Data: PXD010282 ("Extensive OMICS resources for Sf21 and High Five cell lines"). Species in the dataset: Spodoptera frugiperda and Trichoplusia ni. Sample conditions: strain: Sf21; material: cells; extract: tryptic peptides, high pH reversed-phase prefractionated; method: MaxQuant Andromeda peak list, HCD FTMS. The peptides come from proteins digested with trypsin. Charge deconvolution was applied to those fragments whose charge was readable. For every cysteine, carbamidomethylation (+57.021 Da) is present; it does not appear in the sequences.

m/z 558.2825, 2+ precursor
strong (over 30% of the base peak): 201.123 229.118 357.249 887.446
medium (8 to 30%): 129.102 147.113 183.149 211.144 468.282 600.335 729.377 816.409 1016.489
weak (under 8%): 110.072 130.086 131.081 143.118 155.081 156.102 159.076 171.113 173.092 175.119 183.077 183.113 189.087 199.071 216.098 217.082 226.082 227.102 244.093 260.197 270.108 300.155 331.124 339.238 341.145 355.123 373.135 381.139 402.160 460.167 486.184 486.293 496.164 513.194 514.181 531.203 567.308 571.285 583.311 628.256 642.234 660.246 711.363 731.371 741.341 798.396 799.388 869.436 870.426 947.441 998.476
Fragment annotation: 147.113 y1+, 260.197 y2+, 357.249 y3+, 486.293 y4+, 600.335 y5+, 729.377 y6+, 816.409 y7+, 887.446 y8+, 1016.489 y9+, 229.118 b2+, 300.155 b3+, 129.102 y1-H2O+, 130.086 y1-NH3+, 339.238 y3-H2O+, 468.282 y4-H2O+, 583.311 y5-NH3+, 711.363 y6-H2O+, 798.396 y7-H2O+, 799.388 y7-NH3+, 869.436 y8-H2O+, 870.426 y8-NH3+, 998.476 y9-H2O+, 201.123 a2+, 131.081 int(AS-CO), 159.076 int(AS), 183.149 int(PI-CO), 189.087 int(SE-CO), 199.071 int(SE-H2O), 211.144 int(PI), 216.098 int(EN-CO), 217.082 int(SE), 226.082 int(EN-H2O), 227.102 int(EP), 244.093 int(EN), 331.124 int(SEN), 341.145 int(NEP), 355.123 int(ENE-H2O), 373.135 int(ENE), 402.160 int(ASEN), 460.167 int(SENE)
Putative peptide: VEASENEPIK
Assignment confidence: high
Next best: n/a
PTMs: none; Molecular formula: C47H78N12O19; Precursor mass error: -0.2 ppm; Intensity explained: 89%; Backbone bonds with an ion: 9 of 9; Protein: SFRICE_038482 (LOC118264138, A0A2H1X5Q7); Precursor neutral mass: 1114.550 Da; Order not shown by the fragments: none